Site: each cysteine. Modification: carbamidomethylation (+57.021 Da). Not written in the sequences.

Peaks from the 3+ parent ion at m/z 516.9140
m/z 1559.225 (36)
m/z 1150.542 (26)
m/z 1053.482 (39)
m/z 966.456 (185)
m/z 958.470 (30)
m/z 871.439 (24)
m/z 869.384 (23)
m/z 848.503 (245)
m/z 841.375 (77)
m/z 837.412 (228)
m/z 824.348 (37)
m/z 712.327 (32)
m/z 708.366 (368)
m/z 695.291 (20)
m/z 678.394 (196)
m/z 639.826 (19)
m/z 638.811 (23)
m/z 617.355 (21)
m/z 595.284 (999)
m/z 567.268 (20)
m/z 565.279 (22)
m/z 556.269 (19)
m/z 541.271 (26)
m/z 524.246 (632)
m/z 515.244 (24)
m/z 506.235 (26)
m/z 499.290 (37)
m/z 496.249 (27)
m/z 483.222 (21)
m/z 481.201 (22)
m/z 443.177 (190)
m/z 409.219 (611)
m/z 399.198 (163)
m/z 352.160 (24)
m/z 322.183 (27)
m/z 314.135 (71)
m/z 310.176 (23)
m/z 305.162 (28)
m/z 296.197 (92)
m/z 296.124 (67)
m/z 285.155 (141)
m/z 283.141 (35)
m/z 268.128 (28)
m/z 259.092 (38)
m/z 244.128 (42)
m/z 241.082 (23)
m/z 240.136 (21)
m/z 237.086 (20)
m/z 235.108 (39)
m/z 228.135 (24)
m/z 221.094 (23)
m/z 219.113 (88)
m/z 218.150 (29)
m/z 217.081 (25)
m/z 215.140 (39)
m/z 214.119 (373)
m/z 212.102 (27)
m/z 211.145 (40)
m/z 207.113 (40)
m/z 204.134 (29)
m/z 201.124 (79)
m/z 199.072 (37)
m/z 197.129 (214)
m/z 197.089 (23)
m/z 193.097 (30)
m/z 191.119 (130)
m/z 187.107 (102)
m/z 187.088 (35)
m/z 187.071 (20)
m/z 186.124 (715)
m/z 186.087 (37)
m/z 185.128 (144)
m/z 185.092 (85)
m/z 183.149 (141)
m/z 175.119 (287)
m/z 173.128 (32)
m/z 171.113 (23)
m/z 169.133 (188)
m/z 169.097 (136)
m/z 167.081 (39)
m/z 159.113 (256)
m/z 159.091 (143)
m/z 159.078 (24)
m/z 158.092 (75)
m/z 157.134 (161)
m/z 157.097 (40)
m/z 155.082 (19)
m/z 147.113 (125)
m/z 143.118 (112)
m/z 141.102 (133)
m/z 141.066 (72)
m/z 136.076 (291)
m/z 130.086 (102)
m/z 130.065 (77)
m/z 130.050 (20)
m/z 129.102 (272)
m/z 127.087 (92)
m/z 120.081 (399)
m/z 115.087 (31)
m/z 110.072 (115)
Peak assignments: 595.284 = y(5) | 186.124 = a(2) | 524.246 = y(4) | 409.219 = y(3) | 120.081 = imm. F | 214.119 = b(2) | 708.366 = y(6) | 175.119 = y(1) | 837.412 = y(7) | 443.177 = internal PSEE | 966.456 = y(8) | 399.198 = b(4) | 157.134 = internal LA-CO | 185.128 = internal LA | 285.155 = b(3) | 143.118 = internal VA-CO | 185.092 = internal PS | 841.375 = b(8) | 158.092 = y(1)-NH3 | 314.135 = internal PSE | 296.124 = internal PSE-H2O | 207.113 = internal SF-CO | 157.097 = internal PS-CO | 167.081 = internal PS-H2O | 235.108 = internal SF | 1053.482 = y(9) | 259.092 = internal EE | 199.072 = internal SE-H2O | 824.348 = b(8)-NH3 | 186.087 = internal AN | 283.141 = internal ANP | 712.327 = b(7) | 305.162 = y(2)-NH3 | 268.128 = b(3)-NH3 | 322.183 = y(2) | 212.102 = internal NP | 496.249 = b(5) | 1150.542 = y(10) | 506.235 = y(4)-H2O | 217.081 = internal SE | 159.078 = internal AD-CO | 171.113 = internal VA | 241.082 = internal EE-H2O | 197.089 = b(2)-NH3 | 565.279 = b(6)-H2O | 187.071 = internal AD
Assignment: NVANPSEELADSFR 99%
Mods: none
Molecular formula: C65H101N19O25
Calculated monoisotopic mass: 1547.7216 Da
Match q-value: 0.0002
From protein: Glycolipid transfer protein domain-containing protein (BJF96_g5404, A0A2J8CS32)
Location: 121-134
Protein's organism: Verticillium dahliae
Neutral mass: 1547.720 Da
Order taken from the database: N1-V2

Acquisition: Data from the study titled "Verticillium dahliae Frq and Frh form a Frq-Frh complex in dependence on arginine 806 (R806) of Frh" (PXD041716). Species sampled: Verticillium dahliae JR2. Proteins were cut into peptides with trypsin. MS instrument: Q Exactive HF. Note that fragments of known charge are reported as if singly charged.